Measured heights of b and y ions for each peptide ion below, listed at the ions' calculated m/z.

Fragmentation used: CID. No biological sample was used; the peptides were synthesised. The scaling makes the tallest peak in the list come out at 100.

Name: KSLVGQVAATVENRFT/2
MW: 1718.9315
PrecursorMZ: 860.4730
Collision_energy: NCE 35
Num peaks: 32
329.218 2 b3
392.240 3 b8++
423.235 4 y3
428.287 9 b4
485.308 5 b5
527.816 2 b11++
537.278 28 y4
613.367 8 b6
646.833 1 y12++
649.359 2 b13++
666.321 28 y5
696.367 2 y13++
712.435 26 b7
727.410 28 b14++
752.910 2 y14++
765.389 26 y6
783.472 18 b8
796.426 5 y15++
800.944 31 b15++
866.437 19 y7
937.474 51 y8
955.557 10 b10
1008.511 100 y9
1054.625 11 b11
1107.579 43 y10
1183.668 18 b12
1235.638 17 y11
1292.659 71 y12
1297.711 3 b13
1391.728 16 y13
1504.812 6 y14
1591.844 10 y15

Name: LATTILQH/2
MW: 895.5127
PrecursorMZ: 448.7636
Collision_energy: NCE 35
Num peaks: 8
185.128 33 b2
286.176 17 b3
356.703 33 y6++
397.219 50 y3
500.308 25 b5
510.303 25 y4
611.351 25 y5
712.399 100 y6